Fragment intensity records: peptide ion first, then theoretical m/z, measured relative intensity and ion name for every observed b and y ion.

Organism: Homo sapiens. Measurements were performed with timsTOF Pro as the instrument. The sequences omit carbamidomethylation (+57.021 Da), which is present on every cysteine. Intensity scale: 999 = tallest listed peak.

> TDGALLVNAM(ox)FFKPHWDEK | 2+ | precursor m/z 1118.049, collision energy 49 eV
274.1034 819 b(3)
276.1554 999 y(2)
345.1405 494 b(4)
391.1823 427 y(3)
458.2245 808 b(5)
571.3086 359 b(6)
577.2617 584 y(4)
670.3770 270 b(7)
714.3206 595 y(5)
784.4199 528 b(8)
811.3734 797 y(6)
855.4570 427 b(9)
939.4683 236 y(7)
1002.4924 123 b(10)
1086.5367 707 y(8)
1296.6293 135 b(12)
1380.6405 123 y(10)
1424.7242 460 b(13)

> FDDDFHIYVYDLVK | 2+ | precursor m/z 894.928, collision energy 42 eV
246.1812 672 y(2)
359.2653 395 y(3)
378.1296 419 b(3)
474.2922 894 y(4)
493.1565 500 b(4)
637.3555 345 y(5)
640.2249 999 b(5)
736.4240 308 y(6)
777.2839 333 b(6)
890.3679 327 b(7)
899.4873 358 y(7)
1012.5714 302 y(8)
1053.4313 222 b(8)
1149.6302 419 y(9)
1152.4996 321 b(9)
1296.6987 142 y(10)
1430.5900 80 b(11)
1642.7424 148 b(13)

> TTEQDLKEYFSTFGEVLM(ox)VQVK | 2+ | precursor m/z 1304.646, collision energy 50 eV
374.2398 370 y(3)
473.3082 814 y(4)
575.2308 537 b(5)
620.3436 870 y(5)
688.3148 999 b(6)
733.4277 592 y(6)
1108.5157 370 b(9)

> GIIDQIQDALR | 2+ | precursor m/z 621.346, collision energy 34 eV
288.2030 255 y(2)
359.2401 322 y(3)
399.2238 316 b(4)
474.2671 738 y(4)
527.2824 339 b(5)
602.3256 682 y(5)
640.3665 200 b(6)
715.4097 999 y(6)
843.4683 394 y(7)
958.4952 594 y(8)
1071.5793 760 y(9)

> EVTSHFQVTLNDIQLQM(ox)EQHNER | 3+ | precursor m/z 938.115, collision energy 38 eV
418.2045 749 y(3)
464.7298 818 b(8)(2+)
480.2036 885 y(7)(2+)
515.2537 863 b(9)(2+)
544.2329 965 y(8)(2+)
554.2569 863 b(5)
555.2634 749 y(4)
600.7750 783 y(9)(2+)
664.8042 840 y(10)(2+)
683.3220 511 y(5)
686.3306 829 b(12)(2+)
701.3253 329 b(6)
742.8726 999 b(13)(2+)
778.8597 693 y(12)(2+)
812.3646 522 y(6)
829.3839 681 b(7)
863.4440 340 b(15)(2+)
892.4232 874 y(14)(2+)
928.4523 488 b(8)
942.9471 818 y(15)(2+)
959.4000 125 y(7)
992.4813 942 y(16)(2+)
1000.9910 851 b(17)(2+)
1029.5000 829 b(9)
1056.5106 568 y(17)(2+)
1087.4585 250 y(8)
1130.0448 431 y(18)(2+)
1198.5742 783 y(19)(2+)
1200.5426 443 y(9)
1255.0924 340 b(21)(2+)
1328.6012 726 y(10)
1371.6539 601 b(12)
1484.7380 114 b(13)

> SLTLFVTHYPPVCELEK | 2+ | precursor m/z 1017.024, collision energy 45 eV
276.1554 644 y(2)
302.1711 934 b(3)
389.2395 999 y(3)
415.2551 458 b(4)
518.2820 401 y(4)
562.3235 345 b(5)
661.3920 635 b(6)
678.3127 401 y(5)
762.4396 495 b(7)
777.3811 532 y(6)
874.4339 336 y(7)
899.4985 103 b(8)
971.4866 868 y(8)
1062.5619 738 b(9)
1134.5499 654 y(9)
1159.6146 420 b(10)
1271.6089 486 y(10)
1372.6566 495 y(11)
1471.7250 327 y(12)
1618.7933 495 y(13)

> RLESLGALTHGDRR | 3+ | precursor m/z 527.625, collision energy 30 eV
320.6673 508 y(5)(2+)
331.2201 655 y(2)
364.2085 893 b(7)(2+)
399.2350 442 b(3)
427.7332 500 y(7)(2+)
463.2518 459 y(8)(2+)
486.2671 614 b(4)
503.2685 565 y(4)
568.3146 557 b(11)(2+)
599.3511 213 b(5)
625.8280 999 b(12)(2+)
640.3274 410 y(5)
656.3419 573 y(12)(2+)
656.3726 573 b(6)
712.8839 565 y(13)(2+)
727.4097 581 b(7)
741.3751 188 y(6)
840.4938 352 b(8)
941.5414 467 b(9)
982.5177 172 y(9)
1250.6488 328 b(12)

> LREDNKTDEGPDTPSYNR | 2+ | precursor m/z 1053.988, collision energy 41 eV
452.2252 415 y(3)
514.2620 990 b(4)
636.3100 94 y(5)
737.3577 999 y(6)
756.3999 659 b(6)
857.4476 547 b(7)
972.4745 594 b(8)
1006.4589 358 y(9)
1101.5171 349 b(9)
1135.5015 245 y(10)
1158.5386 424 b(10)
1370.6183 283 b(12)

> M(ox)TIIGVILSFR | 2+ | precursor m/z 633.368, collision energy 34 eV
249.0904 489 b(2)
322.1874 331 y(2)
362.1744 953 b(3)
409.2194 265 y(3)
475.2585 290 b(4)
522.3035 413 y(4)
532.2800 255 b(5)
631.3484 158 b(6)
635.3875 484 y(5)
734.4559 255 y(6)
791.4774 999 y(7)
904.5615 372 y(8)
1017.6455 668 y(9)
1118.6932 306 y(10)

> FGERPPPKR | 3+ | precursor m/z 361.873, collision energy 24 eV
303.2139 565 y(2)
375.7403 928 y(6)(2+)
400.2667 434 y(3)
468.7723 999 y(8)(2+)
490.2408 444 b(4)
497.3195 565 y(4)
594.3722 706 y(5)

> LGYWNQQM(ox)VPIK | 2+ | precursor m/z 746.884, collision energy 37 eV
260.1969 252 y(2)
334.1761 177 b(3)
357.2496 999 y(3)
456.3181 445 y(4)
520.2554 246 b(4)
603.3535 521 y(5)
634.2984 305 b(5)
731.4120 675 y(6)
762.3569 49 b(6)
859.4706 229 y(7)
890.4155 82 b(7)
973.5135 360 y(8)
1037.4509 102 b(8)
1136.5193 33 b(9)
1159.5929 118 y(9)
1322.6561 36 y(10)

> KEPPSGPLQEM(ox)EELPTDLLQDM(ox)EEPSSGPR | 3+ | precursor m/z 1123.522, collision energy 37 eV
258.1448 560 b(2)
272.1717 740 y(2)
329.1932 198 y(3)
355.1976 405 b(3)
416.2252 766 y(4)
503.2572 431 y(5)
539.2824 439 b(5)
600.3100 999 y(6)
729.3526 775 y(7)
734.8348 336 b(13)(2+)
737.8458 396 y(13)(2+)
791.3769 413 b(14)(2+)
795.3593 301 y(14)(2+)
806.4407 190 b(8)
858.3952 568 y(8)
890.4271 482 b(16)(2+)
894.4094 353 y(16)(2+)
934.4993 103 b(9)
947.9406 301 b(17)(2+)
950.9515 560 y(17)(2+)
1004.4826 344 b(18)(2+)
1005.4306 396 y(9)
1061.0247 612 b(19)(2+)
1063.5419 474 b(10)
1120.4575 439 y(10)
1125.0540 715 b(20)(2+)
1153.5117 500 y(20)(2+)
1182.5674 181 b(21)(2+)
1218.0331 474 y(21)(2+)
1248.5161 465 y(11)
1256.0851 379 b(22)(2+)
1320.6064 327 b(23)(2+)
1361.6002 344 y(12)
1385.1277 500 b(24)(2+)
1387.1307 396 y(24)(2+)
1556.2103 103 y(28)(2+)
1620.7316 293 y(29)(2+)

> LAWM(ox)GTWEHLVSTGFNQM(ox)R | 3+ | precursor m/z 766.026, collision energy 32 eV
371.2078 699 b(3)
450.2129 524 y(3)
478.7164 708 y(8)(2+)
518.2432 902 b(4)
564.2559 417 y(4)
564.7502 892 b(9)(2+)
575.2646 475 b(5)
621.2922 679 b(10)(2+)
653.3221 786 y(11)(2+)
670.8264 669 b(11)(2+)
676.3123 611 b(6)
711.3243 815 y(5)
714.3425 553 b(12)(2+)
717.8433 640 y(12)(2+)
768.3458 999 y(6)
810.8830 524 y(13)(2+)
861.4069 485 y(14)(2+)
862.3916 359 b(7)
866.9113 495 b(15)(2+)
869.3934 834 y(7)
889.9176 960 y(15)(2+)
956.4254 659 y(8)
963.4353 699 y(16)(2+)
991.4342 398 b(8)
1055.4939 407 y(9)
1056.4750 271 y(17)(2+)
1061.4797 281 b(18)(2+)
1091.9935 524 y(18)(2+)
1168.5779 310 y(10)
1305.6368 107 y(11)

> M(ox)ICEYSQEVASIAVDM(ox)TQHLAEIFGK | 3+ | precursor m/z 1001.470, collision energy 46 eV
261.1267 383 b(2)
351.2027 999 y(3)
421.1574 482 b(3)
464.2867 319 y(4)
550.2000 262 b(4)
572.3115 432 y(10)(2+)
593.3293 397 y(5)
645.8292 369 y(11)(2+)
664.3665 170 y(6)
713.2633 78 b(5)
752.8768 361 y(13)(2+)
800.2953 319 b(6)
844.9374 241 y(15)(2+)
888.4535 794 y(16)(2+)
973.5062 390 y(18)(2+)
1038.0275 369 y(19)(2+)
1042.5680 340 y(9)
1057.3965 298 b(8)
1102.0568 539 y(20)(2+)
1113.4792 71 b(19)(2+)
1145.5729 369 y(21)(2+)
1156.4650 163 b(9)
1291.6257 298 y(23)(2+)
1371.6411 446 y(24)(2+)
1405.6780 78 y(12)